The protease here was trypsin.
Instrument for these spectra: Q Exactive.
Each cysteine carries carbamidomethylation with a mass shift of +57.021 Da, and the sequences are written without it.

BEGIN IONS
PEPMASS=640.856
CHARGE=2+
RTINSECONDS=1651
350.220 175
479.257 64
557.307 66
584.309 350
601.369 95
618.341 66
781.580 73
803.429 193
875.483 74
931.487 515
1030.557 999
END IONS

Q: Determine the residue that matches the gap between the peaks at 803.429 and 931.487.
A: A residue mass of 128.059, that of glutamine (Q), matches the observed gap of 128.058.

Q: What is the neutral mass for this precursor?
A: Taking the proton mass 1.00728 off the m/z and then multiplying by 2 gives 1279.697 Da.

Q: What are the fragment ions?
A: 1030.557 y9 | 931.487 y8 | 584.309 y10++ | 803.429 y7 | 350.220 b3 | 601.369 y5

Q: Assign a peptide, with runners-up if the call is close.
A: {"IHVQSDAILER": "99%"}